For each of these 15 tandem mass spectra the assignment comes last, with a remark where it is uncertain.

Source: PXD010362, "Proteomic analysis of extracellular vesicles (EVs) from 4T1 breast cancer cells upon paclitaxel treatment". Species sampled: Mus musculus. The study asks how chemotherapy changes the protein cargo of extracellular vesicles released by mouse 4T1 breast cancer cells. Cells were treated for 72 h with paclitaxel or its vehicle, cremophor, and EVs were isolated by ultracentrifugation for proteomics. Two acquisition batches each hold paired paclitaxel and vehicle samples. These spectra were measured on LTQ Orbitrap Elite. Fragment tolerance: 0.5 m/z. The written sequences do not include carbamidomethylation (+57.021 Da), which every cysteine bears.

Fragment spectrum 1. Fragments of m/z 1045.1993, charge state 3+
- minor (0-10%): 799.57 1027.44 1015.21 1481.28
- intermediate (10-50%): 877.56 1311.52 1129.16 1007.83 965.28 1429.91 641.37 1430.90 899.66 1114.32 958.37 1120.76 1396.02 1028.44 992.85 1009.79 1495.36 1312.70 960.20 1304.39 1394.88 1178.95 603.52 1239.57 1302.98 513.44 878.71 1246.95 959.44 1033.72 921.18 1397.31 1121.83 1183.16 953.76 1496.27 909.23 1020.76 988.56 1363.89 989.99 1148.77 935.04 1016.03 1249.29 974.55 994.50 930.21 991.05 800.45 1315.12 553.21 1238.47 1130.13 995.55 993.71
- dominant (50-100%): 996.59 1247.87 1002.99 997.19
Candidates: no confident match
Measured neutral mass: 3132.576 Da

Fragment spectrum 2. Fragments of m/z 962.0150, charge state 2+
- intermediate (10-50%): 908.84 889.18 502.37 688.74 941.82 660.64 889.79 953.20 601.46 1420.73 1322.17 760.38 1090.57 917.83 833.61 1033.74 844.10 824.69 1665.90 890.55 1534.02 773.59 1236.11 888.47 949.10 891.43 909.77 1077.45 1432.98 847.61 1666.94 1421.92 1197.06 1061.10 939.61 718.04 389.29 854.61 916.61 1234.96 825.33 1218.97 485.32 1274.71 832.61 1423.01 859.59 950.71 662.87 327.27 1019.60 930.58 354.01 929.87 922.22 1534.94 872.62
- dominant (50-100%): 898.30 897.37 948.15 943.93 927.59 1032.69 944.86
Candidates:
1. KKVCGDSDKGFVVINQK as its M+1 isotope, 0.99
Organism: Mus musculus | Measured neutral mass: 1922.015 Da (M+1 peak) | Order not fixed by the main ion series: V3-D8, K9-G10, F11-V12, N15-K17
Peak assignments:
- y3, 389.29
- y4-NH3, 485.32
- y4, 502.37
- y5, 601.46
- b15(2+) or y15-H2O(2+), 824.69
- y15(2+), 833.61
- y7, 847.61
- y16(2+), 897.37
- y9, 1032.69
- y9 iso1, 1033.74
- b13, 1420.73
- b13 iso1, 1421.92
- b14, 1534.02
- b14 iso1, 1534.94
- y15, 1665.90
- y15 iso1, 1666.94

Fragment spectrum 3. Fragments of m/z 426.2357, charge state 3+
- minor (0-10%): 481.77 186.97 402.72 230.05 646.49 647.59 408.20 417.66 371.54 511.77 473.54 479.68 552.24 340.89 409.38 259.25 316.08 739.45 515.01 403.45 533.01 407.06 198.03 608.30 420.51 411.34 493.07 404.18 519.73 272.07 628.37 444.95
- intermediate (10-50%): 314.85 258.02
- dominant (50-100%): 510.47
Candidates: no confident match
Measured neutral mass: 1275.685 Da

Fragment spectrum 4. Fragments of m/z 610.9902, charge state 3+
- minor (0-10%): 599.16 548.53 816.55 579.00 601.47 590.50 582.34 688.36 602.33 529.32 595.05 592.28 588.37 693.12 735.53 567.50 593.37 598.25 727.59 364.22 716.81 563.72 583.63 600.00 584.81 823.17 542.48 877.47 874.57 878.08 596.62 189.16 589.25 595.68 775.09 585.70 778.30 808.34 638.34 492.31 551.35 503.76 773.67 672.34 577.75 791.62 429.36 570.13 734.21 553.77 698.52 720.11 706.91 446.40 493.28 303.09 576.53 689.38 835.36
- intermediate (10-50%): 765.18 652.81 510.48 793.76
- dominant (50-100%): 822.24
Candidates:
1. STGGPGAGLCVFPLDKVR, 0.99
Organism: Mus musculus | Measured neutral mass: 1829.949 Da | Order not fixed by the main ion series: S1-T2, P5-A7, G8-L9, C10-V11, L14-R18
Peak assignments:
- b2, 189.16
- y14(3+), 510.48
- y16(3+), 548.53
- y9(2+), 567.50
- b13(2+), 601.47
- y11(2+), 652.81
- y6, 727.59
- y14(2+), 765.18
- y15(2+), 793.76
- y16(2+), 822.24
- y7, 874.57

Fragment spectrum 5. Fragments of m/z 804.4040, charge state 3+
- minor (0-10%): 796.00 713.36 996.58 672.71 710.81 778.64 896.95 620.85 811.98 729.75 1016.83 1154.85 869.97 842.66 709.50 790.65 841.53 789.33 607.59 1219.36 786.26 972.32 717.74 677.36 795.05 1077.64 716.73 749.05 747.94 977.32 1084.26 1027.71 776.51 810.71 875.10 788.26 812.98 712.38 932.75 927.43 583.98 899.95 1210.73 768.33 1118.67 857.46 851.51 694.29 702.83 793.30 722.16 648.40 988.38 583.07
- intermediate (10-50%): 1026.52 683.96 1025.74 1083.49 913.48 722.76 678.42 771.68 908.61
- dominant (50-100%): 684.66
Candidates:
1. VFDPQSDKPSKWWTCFVKR, 0.99
Organism: Mus musculus | Measured neutral mass: 2410.190 Da | Order not fixed by the main ion series: P4-D7, K8-T14, C15-R19
Peak assignments:
- y5, 709.50
- y17(3+), 722.76
- y18(3+), 771.68
- b7, 789.33
- y16(2+), 1025.74
- y17(2+) or b10-H2O, 1083.49

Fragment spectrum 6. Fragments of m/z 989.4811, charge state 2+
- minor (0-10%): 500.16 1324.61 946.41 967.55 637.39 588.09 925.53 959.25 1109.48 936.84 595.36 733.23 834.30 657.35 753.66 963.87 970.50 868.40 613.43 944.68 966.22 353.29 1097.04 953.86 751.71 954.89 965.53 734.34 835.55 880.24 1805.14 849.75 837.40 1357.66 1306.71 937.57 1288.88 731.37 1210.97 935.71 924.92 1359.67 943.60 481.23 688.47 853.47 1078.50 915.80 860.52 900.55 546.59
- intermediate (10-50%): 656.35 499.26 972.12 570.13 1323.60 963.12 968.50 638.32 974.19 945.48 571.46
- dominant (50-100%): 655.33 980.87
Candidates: no confident match
Measured neutral mass: 1976.948 Da

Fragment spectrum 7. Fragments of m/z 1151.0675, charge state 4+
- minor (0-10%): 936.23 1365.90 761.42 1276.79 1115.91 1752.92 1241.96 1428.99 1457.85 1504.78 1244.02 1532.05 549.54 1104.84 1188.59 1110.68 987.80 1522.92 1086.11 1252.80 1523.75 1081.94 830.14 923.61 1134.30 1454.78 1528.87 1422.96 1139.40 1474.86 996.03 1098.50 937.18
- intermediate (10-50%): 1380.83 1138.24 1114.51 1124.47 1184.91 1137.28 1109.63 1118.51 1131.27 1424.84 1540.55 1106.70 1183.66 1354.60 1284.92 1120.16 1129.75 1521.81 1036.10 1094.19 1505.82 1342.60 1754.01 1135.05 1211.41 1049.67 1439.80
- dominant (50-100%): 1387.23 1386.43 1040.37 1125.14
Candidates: no reliable match
Measured neutral mass: 4600.241 Da

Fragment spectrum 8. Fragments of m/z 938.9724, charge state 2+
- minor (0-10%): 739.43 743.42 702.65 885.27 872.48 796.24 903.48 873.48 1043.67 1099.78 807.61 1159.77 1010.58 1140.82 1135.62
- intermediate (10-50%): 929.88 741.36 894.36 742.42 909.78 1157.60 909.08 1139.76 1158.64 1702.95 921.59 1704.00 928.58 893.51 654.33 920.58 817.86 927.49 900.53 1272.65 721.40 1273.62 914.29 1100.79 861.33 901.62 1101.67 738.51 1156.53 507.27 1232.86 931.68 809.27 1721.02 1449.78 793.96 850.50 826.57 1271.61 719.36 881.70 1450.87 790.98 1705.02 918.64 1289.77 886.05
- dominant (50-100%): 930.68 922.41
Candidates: no confident match
Measured neutral mass: 1875.930 Da

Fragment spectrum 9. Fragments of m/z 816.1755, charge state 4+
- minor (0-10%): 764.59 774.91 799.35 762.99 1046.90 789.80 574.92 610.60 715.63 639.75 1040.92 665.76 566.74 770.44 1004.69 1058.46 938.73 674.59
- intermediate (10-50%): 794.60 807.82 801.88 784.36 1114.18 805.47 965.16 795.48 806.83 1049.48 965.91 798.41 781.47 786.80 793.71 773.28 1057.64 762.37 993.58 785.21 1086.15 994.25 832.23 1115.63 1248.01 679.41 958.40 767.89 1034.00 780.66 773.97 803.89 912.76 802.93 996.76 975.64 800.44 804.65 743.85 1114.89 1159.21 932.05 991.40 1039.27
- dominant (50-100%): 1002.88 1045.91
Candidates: no peptide assigned
Measured neutral mass: 3260.673 Da

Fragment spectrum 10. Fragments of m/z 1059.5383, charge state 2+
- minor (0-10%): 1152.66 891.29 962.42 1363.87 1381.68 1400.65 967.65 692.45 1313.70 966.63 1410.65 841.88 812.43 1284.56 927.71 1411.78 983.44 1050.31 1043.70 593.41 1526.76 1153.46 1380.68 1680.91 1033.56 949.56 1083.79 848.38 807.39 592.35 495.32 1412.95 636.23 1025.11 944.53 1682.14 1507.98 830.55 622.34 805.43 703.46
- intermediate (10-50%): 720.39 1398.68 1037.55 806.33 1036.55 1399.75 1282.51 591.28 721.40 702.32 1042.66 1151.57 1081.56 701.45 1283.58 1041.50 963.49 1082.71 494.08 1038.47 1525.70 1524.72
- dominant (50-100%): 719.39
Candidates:
1. [Ammonia-loss]-QLIVGVNKMDSTEPPYSQK as its M+1 isotope, 0.99
Organism: Mus musculus | Measured neutral mass: 2117.062 Da (M+1 peak) | Order not fixed by the main ion series: Q1-V4, S11-T12, P15-K19
Peak assignments:
- b6, 593.41
- y5, 622.34
- y6-H2O, 701.45
- y6-NH3, 702.32
- y6-NH3 iso1, 703.46
- y6, 719.39
- y6 iso1, 720.39
- y14(2+), 812.43
- y7-H2O, 830.55
- y7, 848.38
- b9, 966.63
- y9, 1036.55
- b10, 1081.56
- y10, 1151.57
- y10 iso1, 1152.66
- y11, 1282.51
- y11 iso1, 1283.58
- b13-H2O, 1380.68
- b13-NH3, 1381.68
- b13, 1398.68
- b13 iso1, 1399.75
- y12, 1410.65
- y12 iso1, 1411.78
- y13, 1524.72
- y13 iso1, 1525.70
- y15, 1680.91

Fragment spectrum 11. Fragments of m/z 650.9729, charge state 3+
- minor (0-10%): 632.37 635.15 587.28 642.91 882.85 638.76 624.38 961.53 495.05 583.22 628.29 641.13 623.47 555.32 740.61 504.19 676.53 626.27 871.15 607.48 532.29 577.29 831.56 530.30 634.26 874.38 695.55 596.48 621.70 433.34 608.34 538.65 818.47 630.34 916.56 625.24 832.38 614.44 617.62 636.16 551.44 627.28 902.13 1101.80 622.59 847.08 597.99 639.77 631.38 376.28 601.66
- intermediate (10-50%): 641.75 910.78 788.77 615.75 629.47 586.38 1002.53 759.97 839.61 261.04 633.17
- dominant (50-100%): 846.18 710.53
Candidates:
1. MEDGVGCLETAEEAKRR, 0.99
Organism: Mus musculus | Measured neutral mass: 1949.897 Da | Order not fixed by the main ion series: G6-E13, A14-R17
Peak assignments:
- b2, 261.04
- b3, 376.28
- y4, 530.30
- b5, 532.29
- y12(2+), 710.53
- y13(2+), 759.97
- y14(2+), 788.77
- y15(2+), 846.18
- y16(2+), 910.78

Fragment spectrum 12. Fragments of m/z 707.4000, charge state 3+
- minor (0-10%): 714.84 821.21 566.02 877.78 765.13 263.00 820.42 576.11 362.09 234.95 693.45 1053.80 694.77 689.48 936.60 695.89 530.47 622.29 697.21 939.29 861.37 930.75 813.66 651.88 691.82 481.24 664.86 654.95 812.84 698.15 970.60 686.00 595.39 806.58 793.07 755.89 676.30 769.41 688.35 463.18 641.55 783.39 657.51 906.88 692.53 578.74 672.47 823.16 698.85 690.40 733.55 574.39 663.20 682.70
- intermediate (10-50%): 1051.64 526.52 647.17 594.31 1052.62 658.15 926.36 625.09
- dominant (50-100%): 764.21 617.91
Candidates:
1. [Ammonia-loss]-QASPNIVIALAGNKADLASKR, 0.99
Organism: Mus musculus | Measured neutral mass: 2119.178 Da | Order not fixed by the main ion series: Q1-A2, A9-L10, G12-A15, L17-R21
Peak assignments:
- b5, 481.24
- y10(2+), 530.47
- y11(2+), 566.02
- y5, 574.39
- b6, 594.31
- b6 iso1, 595.39
- y18(3+), 617.91
- y19(3+), 647.17
- y13(2+), 658.15
- y6, 689.48
- y6 iso1, 690.40
- b7, 693.45
- y14(2+), 714.84
- y15(2+), 764.21
- b8, 806.58
- y16(2+), 820.42
- y17(2+), 877.78
- y18(2+), 926.36

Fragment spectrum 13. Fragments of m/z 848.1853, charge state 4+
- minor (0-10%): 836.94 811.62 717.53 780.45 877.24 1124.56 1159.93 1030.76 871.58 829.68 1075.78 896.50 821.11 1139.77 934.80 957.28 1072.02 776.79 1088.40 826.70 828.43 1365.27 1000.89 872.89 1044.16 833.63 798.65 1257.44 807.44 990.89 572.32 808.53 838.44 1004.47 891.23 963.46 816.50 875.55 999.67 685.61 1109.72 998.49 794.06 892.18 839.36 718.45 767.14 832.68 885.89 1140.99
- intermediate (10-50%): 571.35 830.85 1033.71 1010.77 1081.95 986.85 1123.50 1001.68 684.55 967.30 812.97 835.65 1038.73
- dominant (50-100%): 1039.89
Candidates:
1. CLSAAEEKYSQKEDKYEEEIKILTDKLK as its M+1 isotope, 0.98
Measured neutral mass: 3388.712 Da (M+1 peak) | Order not fixed by the main ion series: C1-A4, A5-E17, E18-I22, L23-K28
Peak assignments:
- y6, 717.53
- y6 iso1, 718.45
- y13(2+) or b14-H2O(2+), 811.62
- y24(3+), 986.85
- b17(2+), 1030.76

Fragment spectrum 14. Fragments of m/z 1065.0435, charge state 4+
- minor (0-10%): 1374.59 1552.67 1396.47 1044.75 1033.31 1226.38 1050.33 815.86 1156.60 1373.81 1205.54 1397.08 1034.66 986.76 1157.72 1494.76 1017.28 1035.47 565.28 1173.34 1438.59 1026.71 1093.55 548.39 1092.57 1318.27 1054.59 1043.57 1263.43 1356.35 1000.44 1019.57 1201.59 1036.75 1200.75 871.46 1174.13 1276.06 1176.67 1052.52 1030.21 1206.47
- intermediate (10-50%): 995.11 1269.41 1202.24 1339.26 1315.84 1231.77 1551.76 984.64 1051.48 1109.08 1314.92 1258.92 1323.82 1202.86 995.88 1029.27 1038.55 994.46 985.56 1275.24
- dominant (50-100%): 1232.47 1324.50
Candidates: no peptide assigned
Measured neutral mass: 4256.145 Da

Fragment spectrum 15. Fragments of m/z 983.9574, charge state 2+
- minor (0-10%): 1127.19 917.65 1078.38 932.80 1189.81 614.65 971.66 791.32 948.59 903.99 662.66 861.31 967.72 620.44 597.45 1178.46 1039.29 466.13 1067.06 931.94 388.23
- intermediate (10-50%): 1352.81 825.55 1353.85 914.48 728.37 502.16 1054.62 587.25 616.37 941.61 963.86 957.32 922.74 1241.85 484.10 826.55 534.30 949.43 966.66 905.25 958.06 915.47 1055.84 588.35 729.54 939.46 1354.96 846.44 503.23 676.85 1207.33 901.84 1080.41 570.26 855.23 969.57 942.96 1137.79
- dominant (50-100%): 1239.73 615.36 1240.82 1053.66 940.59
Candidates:
1. [Ammonia-loss]-CDENILWLDYKNICK, 0.99
Organism: Mus musculus | Measured neutral mass: 1965.900 Da | Order not fixed by the main ion series: C1-D2, Y10-K11, N12-K15
Peak assignments:
- b3, 388.23
- b4, 502.16
- b4 iso1, 503.23
- y4, 534.30
- b5, 615.36
- b5 iso1, 616.37
- y9(2+), 620.44
- b6, 728.37
- b6 iso1, 729.54
- y6, 825.55
- y6 iso1, 826.55
- y13(2+), 855.23
- b7, 914.48
- b7 iso1, 915.47
- y7, 940.59
- y7 iso1, 941.61
- y8, 1053.66
- y8 iso1, 1054.62
- y9, 1239.73
- y9 iso1, 1240.82
- y10, 1352.81
- y10 iso1, 1353.85